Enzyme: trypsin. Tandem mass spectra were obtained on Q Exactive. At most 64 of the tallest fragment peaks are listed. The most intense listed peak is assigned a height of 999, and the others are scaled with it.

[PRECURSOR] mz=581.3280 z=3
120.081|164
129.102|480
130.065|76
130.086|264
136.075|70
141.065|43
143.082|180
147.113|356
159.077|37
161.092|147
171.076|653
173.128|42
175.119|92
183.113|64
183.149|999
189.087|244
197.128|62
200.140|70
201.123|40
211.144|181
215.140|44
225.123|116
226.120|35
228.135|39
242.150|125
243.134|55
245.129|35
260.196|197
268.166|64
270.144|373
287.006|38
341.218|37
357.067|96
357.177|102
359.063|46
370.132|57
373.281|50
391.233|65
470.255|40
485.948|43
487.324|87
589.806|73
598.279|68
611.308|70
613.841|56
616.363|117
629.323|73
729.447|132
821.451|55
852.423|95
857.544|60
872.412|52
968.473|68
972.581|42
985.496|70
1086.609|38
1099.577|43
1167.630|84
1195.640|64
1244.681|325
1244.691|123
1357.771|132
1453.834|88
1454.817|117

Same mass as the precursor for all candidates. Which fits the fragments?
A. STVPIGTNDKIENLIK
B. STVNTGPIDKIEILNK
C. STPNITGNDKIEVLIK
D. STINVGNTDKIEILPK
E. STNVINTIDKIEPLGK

A - STVPIGTNDKIENLIK. For the b and y ions, the match counts are 13 for A, 8 for B, 4 for C, 2 for D and 3 for E.

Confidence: high
Peak annotations: 147.113 (y1), 260.196 (y2), 373.281 (y3), 487.324 (y4), 616.363 (y5), 729.447 (y6), 857.544 (y7), 972.581 (y8), 1086.609 (y9), 1244.681 (y11), 1357.771 (y12), 1454.817 (y13), 189.087 (b2), 129.102 (y1-H2O), 130.086 (y1-NH3), 613.841 (y11-H2O^2), 171.076 (b2-H2O), 270.144 (b3-H2O), 161.092 (a2), 141.065 (int. GT-H2O), 159.077 (int. GT), 173.128 (int. TV-CO), 183.113 (int. TV-H2O), 183.149 (int. PI-CO), 197.128 (int. VP), 200.140 (int. NL-CO), 201.123 (int. TV), 211.144 (int. PI), 215.140 (int. IE-CO), 225.123 (int. IE-H2O), 228.135 (int. NL), 243.134 (int. IE), 268.166 (int. PIG), 341.218 (int. NLI), 357.177 (int. IEN), 598.279 (int. PIGTND)